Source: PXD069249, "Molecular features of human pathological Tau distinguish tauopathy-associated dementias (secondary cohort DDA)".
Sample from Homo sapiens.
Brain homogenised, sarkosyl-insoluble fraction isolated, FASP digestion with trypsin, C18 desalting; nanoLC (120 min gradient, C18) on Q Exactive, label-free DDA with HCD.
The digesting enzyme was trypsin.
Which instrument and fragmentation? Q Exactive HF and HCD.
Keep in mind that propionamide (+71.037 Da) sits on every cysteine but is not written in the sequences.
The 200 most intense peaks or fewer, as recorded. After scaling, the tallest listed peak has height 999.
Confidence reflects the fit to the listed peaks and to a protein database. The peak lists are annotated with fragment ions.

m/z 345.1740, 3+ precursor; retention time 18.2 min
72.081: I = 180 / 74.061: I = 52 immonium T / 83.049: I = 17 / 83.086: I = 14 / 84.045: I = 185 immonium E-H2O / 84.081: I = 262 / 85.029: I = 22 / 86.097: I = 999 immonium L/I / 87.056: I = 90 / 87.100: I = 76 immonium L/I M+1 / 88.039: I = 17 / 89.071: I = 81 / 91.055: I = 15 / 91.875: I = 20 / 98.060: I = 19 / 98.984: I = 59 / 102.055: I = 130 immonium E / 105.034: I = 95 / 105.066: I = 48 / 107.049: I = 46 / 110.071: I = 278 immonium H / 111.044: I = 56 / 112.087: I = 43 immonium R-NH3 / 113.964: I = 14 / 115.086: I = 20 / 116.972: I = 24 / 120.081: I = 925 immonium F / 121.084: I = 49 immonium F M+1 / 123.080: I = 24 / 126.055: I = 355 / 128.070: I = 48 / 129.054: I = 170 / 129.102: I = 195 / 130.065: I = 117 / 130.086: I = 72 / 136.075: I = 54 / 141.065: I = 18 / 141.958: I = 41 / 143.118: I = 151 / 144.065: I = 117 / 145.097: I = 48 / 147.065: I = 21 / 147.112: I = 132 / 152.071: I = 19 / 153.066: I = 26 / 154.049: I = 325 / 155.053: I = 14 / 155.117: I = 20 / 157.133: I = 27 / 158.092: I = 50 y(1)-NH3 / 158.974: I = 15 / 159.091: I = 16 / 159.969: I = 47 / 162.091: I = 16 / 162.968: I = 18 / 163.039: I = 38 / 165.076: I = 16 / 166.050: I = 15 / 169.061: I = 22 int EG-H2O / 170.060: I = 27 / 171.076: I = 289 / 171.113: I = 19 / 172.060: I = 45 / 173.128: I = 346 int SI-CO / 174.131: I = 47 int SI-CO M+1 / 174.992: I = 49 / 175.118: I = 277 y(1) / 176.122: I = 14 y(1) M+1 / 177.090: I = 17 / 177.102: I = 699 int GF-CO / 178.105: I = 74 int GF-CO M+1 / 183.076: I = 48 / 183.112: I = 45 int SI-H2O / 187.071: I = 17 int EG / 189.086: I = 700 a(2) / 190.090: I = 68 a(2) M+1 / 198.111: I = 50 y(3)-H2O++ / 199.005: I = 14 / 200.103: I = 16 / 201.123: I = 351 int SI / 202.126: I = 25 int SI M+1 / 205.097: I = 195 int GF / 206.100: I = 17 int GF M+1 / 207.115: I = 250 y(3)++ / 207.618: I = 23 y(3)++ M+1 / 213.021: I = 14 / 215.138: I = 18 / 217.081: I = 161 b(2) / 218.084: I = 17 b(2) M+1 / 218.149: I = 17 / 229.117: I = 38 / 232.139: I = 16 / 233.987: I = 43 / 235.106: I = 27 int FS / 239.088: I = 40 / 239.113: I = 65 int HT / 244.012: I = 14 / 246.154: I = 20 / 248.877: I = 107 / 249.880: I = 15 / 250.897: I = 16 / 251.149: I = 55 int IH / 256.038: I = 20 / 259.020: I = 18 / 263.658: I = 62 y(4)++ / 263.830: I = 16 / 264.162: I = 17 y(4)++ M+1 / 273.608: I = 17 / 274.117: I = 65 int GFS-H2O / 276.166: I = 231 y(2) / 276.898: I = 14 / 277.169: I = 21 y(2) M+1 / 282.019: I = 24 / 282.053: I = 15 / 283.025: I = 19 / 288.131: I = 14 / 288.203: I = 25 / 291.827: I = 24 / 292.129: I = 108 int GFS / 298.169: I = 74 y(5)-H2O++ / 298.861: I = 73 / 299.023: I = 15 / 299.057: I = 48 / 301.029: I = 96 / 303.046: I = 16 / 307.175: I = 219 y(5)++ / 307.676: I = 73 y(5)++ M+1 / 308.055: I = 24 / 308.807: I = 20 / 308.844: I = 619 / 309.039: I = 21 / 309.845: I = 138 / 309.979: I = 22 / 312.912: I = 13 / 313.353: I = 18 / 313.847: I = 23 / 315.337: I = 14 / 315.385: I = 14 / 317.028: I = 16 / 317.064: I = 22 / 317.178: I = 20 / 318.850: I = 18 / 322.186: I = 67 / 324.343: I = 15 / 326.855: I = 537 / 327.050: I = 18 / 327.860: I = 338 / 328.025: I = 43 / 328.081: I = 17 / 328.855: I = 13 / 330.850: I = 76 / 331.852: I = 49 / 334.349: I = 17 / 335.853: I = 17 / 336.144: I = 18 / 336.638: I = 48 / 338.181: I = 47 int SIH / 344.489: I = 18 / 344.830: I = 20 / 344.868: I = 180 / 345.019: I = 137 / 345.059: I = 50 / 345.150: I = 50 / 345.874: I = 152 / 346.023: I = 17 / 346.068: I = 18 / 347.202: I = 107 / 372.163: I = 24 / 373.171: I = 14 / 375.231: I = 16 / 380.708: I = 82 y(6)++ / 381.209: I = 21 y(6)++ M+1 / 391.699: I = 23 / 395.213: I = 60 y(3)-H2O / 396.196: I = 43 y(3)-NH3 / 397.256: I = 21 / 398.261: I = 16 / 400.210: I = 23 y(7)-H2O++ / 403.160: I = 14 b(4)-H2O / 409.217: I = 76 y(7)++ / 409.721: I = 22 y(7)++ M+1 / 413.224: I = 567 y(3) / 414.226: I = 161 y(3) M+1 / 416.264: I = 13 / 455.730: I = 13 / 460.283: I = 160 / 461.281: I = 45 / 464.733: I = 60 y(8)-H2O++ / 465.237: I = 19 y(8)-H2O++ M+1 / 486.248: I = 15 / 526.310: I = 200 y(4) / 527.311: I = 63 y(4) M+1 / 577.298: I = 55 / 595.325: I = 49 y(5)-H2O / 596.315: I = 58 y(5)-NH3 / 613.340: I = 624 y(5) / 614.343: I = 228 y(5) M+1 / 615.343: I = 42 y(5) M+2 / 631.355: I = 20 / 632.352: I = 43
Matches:
- SEGFSIHTR [99%]
Modifications: none; Formula: C44H68N14O15; Explained intensity: 54%; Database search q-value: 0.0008; Source protein: Proteasome subunit beta type-1 (PSMB1, P20618); Location: 58-66; Neutral mass: 1032.500 Da; Order not shown by the fragments: S1-E2